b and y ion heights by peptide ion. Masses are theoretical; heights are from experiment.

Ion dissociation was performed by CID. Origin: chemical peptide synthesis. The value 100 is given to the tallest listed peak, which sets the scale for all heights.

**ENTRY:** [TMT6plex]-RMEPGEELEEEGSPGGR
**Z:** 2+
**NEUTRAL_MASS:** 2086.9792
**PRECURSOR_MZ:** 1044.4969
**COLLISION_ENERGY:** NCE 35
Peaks
- Peak: 386.271, Intensity: 23 "b1"
- Peak: 473.247, Intensity: 4 "y5"
- Peak: 517.312, Intensity: 13 "b2"
- Peak: 530.268, Intensity: 37 "y6"
- Peak: 586.303, Intensity: 1 "b8^2+"
- Peak: 646.354, Intensity: 55 "b3"
- Peak: 650.824, Intensity: 4 "b9^2+"
- Peak: 659.311, Intensity: 26 "y7"
- Peak: 715.345, Intensity: 4 "b10^2+"
- Peak: 779.866, Intensity: 4 "b11^2+"
- Peak: 788.353, Intensity: 30 "y8"
- Peak: 800.429, Intensity: 5 "b5"
- Peak: 808.377, Intensity: 3 "b12^2+"
- Peak: 851.893, Intensity: 4 "b13^2+"
- Peak: 900.420, Intensity: 3 "b14^2+"
- Peak: 917.396, Intensity: 5 "y9"
- Peak: 928.930, Intensity: 2 "b15^2+"
- Peak: 929.471, Intensity: 32 "b6"
- Peak: 957.441, Intensity: 19 "b16^2+"
- Peak: 1030.480, Intensity: 20 "y10"
- Peak: 1058.514, Intensity: 16 "b7"
- Peak: 1159.523, Intensity: 21 "y11"
- Peak: 1171.598, Intensity: 5 "b8"
- Peak: 1288.565, Intensity: 3 "y12"
- Peak: 1300.641, Intensity: 30 "b9"
- Peak: 1345.587, Intensity: 3 "y13"
- Peak: 1429.683, Intensity: 26 "b10"
- Peak: 1442.639, Intensity: 100 "y14"
- Peak: 1558.726, Intensity: 34 "b11"
- Peak: 1571.682, Intensity: 4 "y15"
- Peak: 1615.747, Intensity: 5 "b12"
- Peak: 1702.779, Intensity: 27 "b13"
- Peak: 1913.875, Intensity: 5 "b16"

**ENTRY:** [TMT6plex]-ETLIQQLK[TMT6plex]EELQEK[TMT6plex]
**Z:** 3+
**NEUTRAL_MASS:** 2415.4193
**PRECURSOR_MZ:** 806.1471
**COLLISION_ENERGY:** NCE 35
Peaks
- Peak: 359.213, Intensity: 25 "b1"
- Peak: 376.276, Intensity: 58 "y1"
- Peak: 460.260, Intensity: 25 "b2"
- Peak: 505.318, Intensity: 25 "y2"
- Peak: 573.345, Intensity: 50 "b3"
- Peak: 633.377, Intensity: 31 "y3"
- Peak: 681.406, Intensity: 38 "y7^2+"
- Peak: 686.429, Intensity: 44 "b4"
- Peak: 706.948, Intensity: 73 "b8^2+"
- Peak: 737.948, Intensity: 38 "y8^2+"
- Peak: 746.461, Intensity: 60 "y4"
- Peak: 771.469, Intensity: 73 "b9^2+"
- Peak: 814.487, Intensity: 25 "b5"
- Peak: 835.990, Intensity: 100 "b10^2+"
- Peak: 866.006, Intensity: 23 "y10^2+"
- Peak: 875.504, Intensity: 35 "y5"
- Peak: 892.532, Intensity: 52 "b11^2+"
- Peak: 922.548, Intensity: 29 "y11^2+"
- Peak: 942.546, Intensity: 33 "b6"
- Peak: 956.561, Intensity: 46 "b12^2+"
- Peak: 979.090, Intensity: 35 "y12^2+"
- Peak: 1004.546, Intensity: 42 "y6"
- Peak: 1021.083, Intensity: 75 "b13^2+"
- Peak: 1029.614, Intensity: 81 "y13^2+"
- Peak: 1055.630, Intensity: 29 "b7"
- Peak: 1361.804, Intensity: 10 "y7"
- Peak: 1412.888, Intensity: 4 "b8"
- Peak: 1474.888, Intensity: 4 "y8"
- Peak: 1541.930, Intensity: 2 "b9"
- Peak: 1602.947, Intensity: 2 "y9"
- Peak: 1670.973, Intensity: 2 "b10"

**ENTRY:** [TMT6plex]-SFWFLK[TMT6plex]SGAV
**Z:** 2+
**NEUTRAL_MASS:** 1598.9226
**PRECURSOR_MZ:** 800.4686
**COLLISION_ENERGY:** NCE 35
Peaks
- Peak: 317.202, Intensity: 10 "b1"
- Peak: 464.271, Intensity: 16 "b2"
- Peak: 475.797, Intensity: 1 "y7^2+"
- Peak: 634.384, Intensity: 37 "b6^2+"
- Peak: 642.371, Intensity: 1 "y9^2+"
- Peak: 650.350, Intensity: 26 "b3"
- Peak: 677.900, Intensity: 34 "b7^2+"
- Peak: 690.435, Intensity: 23 "y5"
- Peak: 706.411, Intensity: 52 "b8^2+"
- Peak: 741.929, Intensity: 100 "b9^2+"
- Peak: 803.519, Intensity: 2 "y6"
- Peak: 910.502, Intensity: 15 "b5"
- Peak: 950.587, Intensity: 26 "y7"
- Peak: 1136.667, Intensity: 19 "y8"
- Peak: 1283.735, Intensity: 11 "y9"

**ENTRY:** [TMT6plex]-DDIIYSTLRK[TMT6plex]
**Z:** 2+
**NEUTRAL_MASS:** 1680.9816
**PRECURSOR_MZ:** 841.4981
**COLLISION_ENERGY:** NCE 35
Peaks
- Peak: 345.197, Intensity: 10 "b1"
- Peak: 376.276, Intensity: 33 "y1"
- Peak: 460.224, Intensity: 57 "b2"
- Peak: 498.806, Intensity: 4 "y6^2+"
- Peak: 532.377, Intensity: 2 "y2"
- Peak: 555.348, Intensity: 11 "y7^2+"
- Peak: 573.308, Intensity: 28 "b3"
- Peak: 611.890, Intensity: 75 "y8^2+"
- Peak: 645.461, Intensity: 3 "y3"
- Peak: 653.864, Intensity: 16 "b9^2+"
- Peak: 669.403, Intensity: 100 "y9^2+"
- Peak: 686.392, Intensity: 22 "b4"
- Peak: 746.509, Intensity: 6 "y4"
- Peak: 849.456, Intensity: 7 "b5"
- Peak: 936.488, Intensity: 9 "b6"
- Peak: 996.604, Intensity: 25 "y6"
- Peak: 1037.535, Intensity: 1 "b7"
- Peak: 1109.688, Intensity: 25 "y7"
- Peak: 1150.619, Intensity: 1 "b8"
- Peak: 1222.772, Intensity: 32 "y8"
- Peak: 1306.720, Intensity: 18 "b9"
- Peak: 1337.799, Intensity: 12 "y9"

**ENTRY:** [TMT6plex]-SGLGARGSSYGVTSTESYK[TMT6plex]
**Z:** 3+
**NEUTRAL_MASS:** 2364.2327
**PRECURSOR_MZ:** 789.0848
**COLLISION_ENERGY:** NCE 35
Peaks
- Peak: 270.173, Intensity: 2 "y2^2+"
- Peak: 313.689, Intensity: 2 "y3^2+"
- Peak: 317.202, Intensity: 2 "b1"
- Peak: 374.224, Intensity: 3 "b2"
- Peak: 376.276, Intensity: 40 "y1"
- Peak: 378.210, Intensity: 5 "y4^2+"
- Peak: 386.237, Intensity: 6 "b6^2+"
- Peak: 414.748, Intensity: 6 "b7^2+"
- Peak: 428.734, Intensity: 3 "y5^2+"
- Peak: 458.264, Intensity: 5 "b8^2+"
- Peak: 472.250, Intensity: 4 "y6^2+"
- Peak: 487.308, Intensity: 12 "b3"
- Peak: 501.780, Intensity: 8 "b9^2+"
- Peak: 522.774, Intensity: 3 "y7^2+"
- Peak: 539.339, Intensity: 33 "y2"
- Peak: 544.329, Intensity: 11 "b4"
- Peak: 572.308, Intensity: 5 "y8^2+"
- Peak: 583.312, Intensity: 10 "b10^2+"
- Peak: 600.819, Intensity: 8 "y9^2+"
- Peak: 611.823, Intensity: 27 "b11^2+"
- Peak: 615.366, Intensity: 7 "b5"
- Peak: 626.371, Intensity: 93 "y3"
- Peak: 661.357, Intensity: 42 "b12^2+"
- Peak: 682.351, Intensity: 6 "y10^2+"
- Peak: 711.881, Intensity: 47 "b13^2+"
- Peak: 725.867, Intensity: 38 "y11^2+"
- Peak: 755.414, Intensity: 100 "y4"
- Peak: 769.383, Intensity: 9 "y12^2+"
- Peak: 771.467, Intensity: 71 "b6"
- Peak: 797.894, Intensity: 15 "y13^2+"
- Peak: 805.920, Intensity: 14 "b15^2+"
- Peak: 828.489, Intensity: 5 "b7"
- Peak: 856.461, Intensity: 60 "y5"
- Peak: 870.442, Intensity: 89 "b16^2+"
- Peak: 875.944, Intensity: 4 "y14^2+"
- Peak: 911.463, Intensity: 8 "y15^2+"
- Peak: 913.958, Intensity: 42 "b17^2+"
- Peak: 915.521, Intensity: 11 "b8"
- Peak: 939.973, Intensity: 9 "y16^2+"
- Peak: 943.493, Intensity: 45 "y6"
- Peak: 995.489, Intensity: 39 "b18^2+"
- Peak: 996.515, Intensity: 16 "y17^2+"
- Peak: 1002.553, Intensity: 4 "b9"
- Peak: 1025.026, Intensity: 4 "y18^2+"
- Peak: 1044.541, Intensity: 45 "y7"
- Peak: 1143.609, Intensity: 8 "y8"
- Peak: 1165.616, Intensity: 5 "b10"
- Peak: 1200.631, Intensity: 15 "y9"
- Peak: 1222.638, Intensity: 6 "b11"
- Peak: 1321.706, Intensity: 8 "b12"
- Peak: 1363.694, Intensity: 4 "y10"
- Peak: 1422.754, Intensity: 6 "b13"
- Peak: 1450.726, Intensity: 2 "y11"
- Peak: 1594.780, Intensity: 4 "y13"
- Peak: 1610.834, Intensity: 2 "b15"
- Peak: 1739.876, Intensity: 2 "b16"
- Peak: 1826.908, Intensity: 1 "b17"
- Peak: 1989.972, Intensity: 1 "b18"

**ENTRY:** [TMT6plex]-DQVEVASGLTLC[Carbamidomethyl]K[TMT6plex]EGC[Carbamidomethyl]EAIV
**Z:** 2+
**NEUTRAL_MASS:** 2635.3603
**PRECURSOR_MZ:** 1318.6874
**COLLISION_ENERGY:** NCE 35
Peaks
- Peak: 473.256, Intensity: 9 "b2"
- Peak: 572.324, Intensity: 11 "b3"
- Peak: 701.367, Intensity: 34 "b4"
- Peak: 800.435, Intensity: 27 "b5"
- Peak: 839.939, Intensity: 1 "y13^2+"
- Peak: 871.472, Intensity: 25 "b6"
- Peak: 930.519, Intensity: 12 "b13^2+"
- Peak: 958.504, Intensity: 11 "b7"
- Peak: 995.040, Intensity: 32 "b14^2+"
- Peak: 1015.526, Intensity: 17 "b8"
- Peak: 1023.551, Intensity: 8 "b15^2+"
- Peak: 1033.029, Intensity: 2 "y17^2+"
- Peak: 1103.566, Intensity: 12 "b16^2+"
- Peak: 1128.610, Intensity: 19 "b9"
- Peak: 1134.603, Intensity: 8 "y8"
- Peak: 1146.593, Intensity: 2 "y19^2+"
- Peak: 1168.087, Intensity: 60 "b17^2+"
- Peak: 1203.606, Intensity: 61 "b18^2+"
- Peak: 1229.657, Intensity: 9 "b10"
- Peak: 1260.148, Intensity: 100 "b19^2+"
- Peak: 1294.633, Intensity: 12 "y9"
- Peak: 1342.742, Intensity: 3 "b11"
- Peak: 1407.717, Intensity: 9 "y10"
- Peak: 1502.772, Intensity: 3 "b12"
- Peak: 1508.765, Intensity: 15 "y11"
- Peak: 1621.849, Intensity: 3 "y12"
- Peak: 1678.871, Intensity: 12 "y13"
- Peak: 1765.903, Intensity: 16 "y14"
- Peak: 1836.940, Intensity: 17 "y15"
- Peak: 1860.030, Intensity: 2 "b13"
- Peak: 1936.008, Intensity: 8 "y16"

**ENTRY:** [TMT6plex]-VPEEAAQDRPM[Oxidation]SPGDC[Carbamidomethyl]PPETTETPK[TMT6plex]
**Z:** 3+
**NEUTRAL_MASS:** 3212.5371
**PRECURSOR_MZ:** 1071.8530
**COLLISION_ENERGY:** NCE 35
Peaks
- Peak: 329.239, Intensity: 15 "b1"
- Peak: 376.276, Intensity: 5 "y1"
- Peak: 473.328, Intensity: 22 "y2"
- Peak: 555.334, Intensity: 4 "b3"
- Peak: 574.376, Intensity: 10 "y3"
- Peak: 613.322, Intensity: 2 "b9^2+"
- Peak: 614.835, Intensity: 8 "y9^2+"
- Peak: 684.377, Intensity: 6 "b4"
- Peak: 703.419, Intensity: 4 "y4"
- Peak: 755.414, Intensity: 4 "b5"
- Peak: 778.882, Intensity: 4 "b12^2+"
- Peak: 804.466, Intensity: 5 "y5"
- Peak: 826.451, Intensity: 4 "b6"
- Peak: 829.401, Intensity: 4 "y13^2+"
- Peak: 855.920, Intensity: 1 "b14^2+"
- Peak: 872.917, Intensity: 1 "y14^2+"
- Peak: 905.514, Intensity: 10 "y6"
- Peak: 913.433, Intensity: 100 "b15^2+"
- Peak: 954.509, Intensity: 4 "b7"
- Peak: 993.448, Intensity: 8 "b16^2+"
- Peak: 994.961, Intensity: 5 "y16^2+"
- Peak: 1041.975, Intensity: 9 "b17^2+"
- Peak: 1130.525, Intensity: 1 "y18^2+"
- Peak: 1131.609, Intensity: 6 "y8"
- Peak: 1155.022, Intensity: 6 "b19^2+"
- Peak: 1194.554, Intensity: 1 "y19^2+"
- Peak: 1205.546, Intensity: 1 "b20^2+"
- Peak: 1225.637, Intensity: 2 "b9"
- Peak: 1228.662, Intensity: 11 "y9"
- Peak: 1230.073, Intensity: 10 "y20^2+"
- Peak: 1256.070, Intensity: 2 "b21^2+"
- Peak: 1265.591, Intensity: 8 "y21^2+"
- Peak: 1320.591, Intensity: 11 "b22^2+"
- Peak: 1330.113, Intensity: 9 "y22^2+"
- Peak: 1371.115, Intensity: 8 "b23^2+"
- Peak: 1388.693, Intensity: 58 "y10"
- Peak: 1419.642, Intensity: 1 "b24^2+"
- Peak: 1443.160, Intensity: 74 "y24^2+"
- Peak: 1503.720, Intensity: 1 "y11"
- Peak: 1657.794, Intensity: 4 "y13"
- Peak: 1825.859, Intensity: 1 "b15"
- Peak: 1988.914, Intensity: 1 "y16"

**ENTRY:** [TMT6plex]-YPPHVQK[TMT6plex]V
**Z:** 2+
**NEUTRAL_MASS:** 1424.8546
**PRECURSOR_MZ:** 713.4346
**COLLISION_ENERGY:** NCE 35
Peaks
- Peak: 393.234, Intensity: 33 "b1"
- Peak: 420.269, Intensity: 18 "y5^2+"
- Peak: 468.795, Intensity: 6 "y6^2+"
- Peak: 475.344, Intensity: 4 "y2"
- Peak: 476.266, Intensity: 1 "b6^2+"
- Peak: 490.286, Intensity: 3 "b2"
- Peak: 517.321, Intensity: 100 "y7^2+"
- Peak: 603.403, Intensity: 12 "y3"
- Peak: 654.895, Intensity: 14 "b7^2+"
- Peak: 702.471, Intensity: 9 "y4"
- Peak: 724.398, Intensity: 2 "b4"
- Peak: 823.466, Intensity: 4 "b5"
- Peak: 839.530, Intensity: 9 "y5"
- Peak: 936.583, Intensity: 8 "y6"
- Peak: 951.525, Intensity: 2 "b6"
- Peak: 1033.636, Intensity: 64 "y7"

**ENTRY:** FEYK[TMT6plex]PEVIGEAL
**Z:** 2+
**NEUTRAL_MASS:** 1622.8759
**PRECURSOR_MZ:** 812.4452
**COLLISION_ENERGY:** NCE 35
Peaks
- Peak: 389.203, Intensity: 2 "y4"
- Peak: 502.287, Intensity: 5 "y5"
- Peak: 561.805, Intensity: 1 "b7^2+"
- Peak: 601.356, Intensity: 2 "y6"
- Peak: 618.347, Intensity: 8 "b8^2+"
- Peak: 646.858, Intensity: 6 "b9^2+"
- Peak: 674.390, Intensity: 5 "y10^2+"
- Peak: 711.379, Intensity: 60 "b10^2+"
- Peak: 730.398, Intensity: 1 "y7"
- Peak: 738.911, Intensity: 3 "y11^2+"
- Peak: 746.898, Intensity: 100 "b11^2+"
- Peak: 797.440, Intensity: 18 "b4"
- Peak: 827.451, Intensity: 11 "y8"
- Peak: 1023.535, Intensity: 3 "b6"
- Peak: 1122.603, Intensity: 11 "b7"
- Peak: 1184.709, Intensity: 1 "y9"
- Peak: 1235.687, Intensity: 13 "b8"
- Peak: 1292.709, Intensity: 2 "b9"

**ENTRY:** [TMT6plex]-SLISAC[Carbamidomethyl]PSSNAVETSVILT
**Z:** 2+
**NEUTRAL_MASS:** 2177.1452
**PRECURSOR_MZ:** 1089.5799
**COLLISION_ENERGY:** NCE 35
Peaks
- Peak: 430.286, Intensity: 14 "b2"
- Peak: 543.370, Intensity: 68 "b3"
- Peak: 630.402, Intensity: 14 "b4"
- Peak: 633.382, Intensity: 5 "y6"
- Peak: 701.440, Intensity: 45 "b5"
- Peak: 762.424, Intensity: 9 "y7"
- Peak: 861.470, Intensity: 100 "b6"
- Peak: 932.530, Intensity: 14 "y9"
- Peak: 958.523, Intensity: 27 "b7"
- Peak: 1045.555, Intensity: 41 "b8"
- Peak: 1046.573, Intensity: 18 "y10"
- Peak: 1132.587, Intensity: 9 "b9"
- Peak: 1133.605, Intensity: 5 "y11"
- Peak: 1246.630, Intensity: 14 "b10"
- Peak: 1317.667, Intensity: 55 "b11"
- Peak: 1416.735, Intensity: 41 "b12"
- Peak: 1477.720, Intensity: 9 "y14"
- Peak: 1545.778, Intensity: 23 "b13"
- Peak: 1635.789, Intensity: 14 "y16"
- Peak: 1646.826, Intensity: 9 "b14"
- Peak: 1733.858, Intensity: 5 "b15"
- Peak: 1832.926, Intensity: 23 "b16"

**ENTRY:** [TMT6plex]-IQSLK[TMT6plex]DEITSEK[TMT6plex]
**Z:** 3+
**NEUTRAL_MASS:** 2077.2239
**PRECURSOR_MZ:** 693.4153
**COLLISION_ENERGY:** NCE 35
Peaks
- Peak: 343.254, Intensity: 14 "b1"
- Peak: 376.276, Intensity: 16 "y1"
- Peak: 471.313, Intensity: 9 "b2"
- Peak: 505.318, Intensity: 8 "y2"
- Peak: 514.847, Intensity: 14 "b5^2+"
- Peak: 558.345, Intensity: 5 "b3"
- Peak: 572.361, Intensity: 100 "b6^2+"
- Peak: 592.350, Intensity: 17 "y3"
- Peak: 636.882, Intensity: 66 "b7^2+"
- Peak: 671.429, Intensity: 6 "b4"
- Peak: 704.408, Intensity: 8 "y8^2+"
- Peak: 743.948, Intensity: 15 "b9^2+"
- Peak: 760.950, Intensity: 7 "y9^2+"
- Peak: 787.464, Intensity: 6 "b10^2+"
- Peak: 804.466, Intensity: 19 "y10^2+"
- Peak: 806.482, Intensity: 20 "y5"
- Peak: 851.985, Intensity: 13 "b11^2+"
- Peak: 868.496, Intensity: 21 "y11^2+"
- Peak: 935.525, Intensity: 39 "y6"
- Peak: 1028.687, Intensity: 1 "b5"
- Peak: 1050.552, Intensity: 8 "y7"
- Peak: 1143.714, Intensity: 2 "b6"
- Peak: 1385.840, Intensity: 2 "b8"

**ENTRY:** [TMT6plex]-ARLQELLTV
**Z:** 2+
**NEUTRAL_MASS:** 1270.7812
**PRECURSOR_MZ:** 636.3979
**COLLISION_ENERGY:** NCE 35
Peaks
- Peak: 219.134, Intensity: 9 "y2"
- Peak: 414.250, Intensity: 23 "b5^2+"
- Peak: 457.308, Intensity: 9 "b2"
- Peak: 470.793, Intensity: 36 "b6^2+"
- Peak: 527.335, Intensity: 77 "b7^2+"
- Peak: 570.393, Intensity: 5 "b3"
- Peak: 577.858, Intensity: 100 "b8^2+"
- Peak: 827.494, Intensity: 5 "b5"
- Peak: 940.578, Intensity: 14 "b6"
- Peak: 1053.662, Intensity: 23 "b7"

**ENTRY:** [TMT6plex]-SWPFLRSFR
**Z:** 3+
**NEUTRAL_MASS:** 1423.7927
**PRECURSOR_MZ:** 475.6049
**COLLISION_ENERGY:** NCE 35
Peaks
- Peak: 175.119, Intensity: 20 "y1"
- Peak: 205.113, Intensity: 1 "y3^2+"
- Peak: 283.164, Intensity: 4 "y4^2+"
- Peak: 317.202, Intensity: 16 "b1"
- Peak: 322.187, Intensity: 9 "y2"
- Peak: 339.706, Intensity: 12 "y5^2+"
- Peak: 409.219, Intensity: 43 "y3"
- Peak: 413.240, Intensity: 6 "y6^2+"
- Peak: 461.767, Intensity: 36 "y7^2+"
- Peak: 503.282, Intensity: 100 "b2"
- Peak: 508.798, Intensity: 26 "b6^2+"
- Peak: 552.314, Intensity: 15 "b7^2+"
- Peak: 554.806, Intensity: 22 "y8^2+"
- Peak: 565.320, Intensity: 3 "y4"
- Peak: 600.334, Intensity: 2 "b3"
- Peak: 625.848, Intensity: 42 "b8^2+"
- Peak: 678.405, Intensity: 2 "y5"
- Peak: 747.403, Intensity: 35 "b4"
- Peak: 860.487, Intensity: 6 "b5"
- Peak: 922.526, Intensity: 2 "y7"